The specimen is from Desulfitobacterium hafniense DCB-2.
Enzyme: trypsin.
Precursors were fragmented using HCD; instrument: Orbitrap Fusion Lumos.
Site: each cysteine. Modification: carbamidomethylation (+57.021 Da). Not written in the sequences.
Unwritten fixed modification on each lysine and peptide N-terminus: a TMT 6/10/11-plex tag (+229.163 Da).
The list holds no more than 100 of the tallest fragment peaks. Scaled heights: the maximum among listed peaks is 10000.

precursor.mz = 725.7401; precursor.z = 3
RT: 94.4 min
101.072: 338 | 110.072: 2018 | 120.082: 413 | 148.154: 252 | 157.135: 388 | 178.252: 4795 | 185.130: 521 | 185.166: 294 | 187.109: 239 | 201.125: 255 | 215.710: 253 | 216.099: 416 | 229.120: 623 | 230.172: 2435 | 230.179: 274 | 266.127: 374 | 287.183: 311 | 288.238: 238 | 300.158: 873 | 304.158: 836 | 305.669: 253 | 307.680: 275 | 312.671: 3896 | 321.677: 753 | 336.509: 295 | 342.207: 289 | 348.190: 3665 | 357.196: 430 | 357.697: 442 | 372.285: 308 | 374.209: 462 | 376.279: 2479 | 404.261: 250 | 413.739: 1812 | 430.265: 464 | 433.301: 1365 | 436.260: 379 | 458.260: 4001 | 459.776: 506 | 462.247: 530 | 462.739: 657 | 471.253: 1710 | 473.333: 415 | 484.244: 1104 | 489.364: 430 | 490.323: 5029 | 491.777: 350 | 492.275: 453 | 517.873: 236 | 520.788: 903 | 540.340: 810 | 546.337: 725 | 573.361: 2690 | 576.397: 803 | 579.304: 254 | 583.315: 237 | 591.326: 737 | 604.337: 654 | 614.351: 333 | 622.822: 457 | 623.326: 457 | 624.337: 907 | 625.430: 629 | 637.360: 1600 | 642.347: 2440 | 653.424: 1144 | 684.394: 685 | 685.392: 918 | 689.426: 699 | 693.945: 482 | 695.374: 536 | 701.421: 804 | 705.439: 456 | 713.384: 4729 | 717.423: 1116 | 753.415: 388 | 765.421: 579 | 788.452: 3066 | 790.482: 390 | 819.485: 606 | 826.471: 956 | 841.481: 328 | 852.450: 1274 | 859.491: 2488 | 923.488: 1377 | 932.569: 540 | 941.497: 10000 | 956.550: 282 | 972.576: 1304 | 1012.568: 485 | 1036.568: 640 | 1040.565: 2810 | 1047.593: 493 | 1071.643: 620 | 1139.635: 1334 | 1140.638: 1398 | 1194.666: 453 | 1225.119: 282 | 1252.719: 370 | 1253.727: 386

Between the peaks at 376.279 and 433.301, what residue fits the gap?
Between the peaks lies a gap of 57.022, matching glycine (G), for which the residue mass is 57.021.

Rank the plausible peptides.
1) GGNPSALDVVLASQM[Oxidation]GGK	99%

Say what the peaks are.
376.279 y1
433.301 y2
490.323 y3
637.360 y4
765.421 y5
852.450 y6
923.488 y7
462.247 y7(2+)
1036.568 y8
458.260 b3
642.347 b5
713.384 b6
826.471 b7
941.497 b8
1040.565 b9
1139.635 b10
1252.719 b11
573.361 y4-CH4SO
701.421 y5-CH4SO
788.452 y6-CH4SO
859.491 y7-CH4SO
972.576 y8-CH4SO
1071.643 y9-CH4SO
624.337 b5-H2O
695.374 b6-H2O
430.265 a3
614.351 a5
685.392 a6
1012.568 a9
157.135 internal-AL-CO
185.130 internal-AL
201.125 internal-LD-CO
216.099 internal-SQ
229.120 internal-LD
300.158 internal-ALD
484.244 internal-PSALD
583.315 internal-PSALDV
101.072 immonium Q
230.172 whole tag
1140.638 b10 13C
1253.727 b11 13C

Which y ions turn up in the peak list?
y1, y2, y3, y4, y5, y6, y7 and y8.

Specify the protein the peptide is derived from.
ATP-dependent 6-phosphofructokinase (pfkA, B8FYU5), residues 257 to 274.

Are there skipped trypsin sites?
Zero.

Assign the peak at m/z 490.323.
It is y3 at m/z 490.323: the last 3 residues (GGK), charge 1+.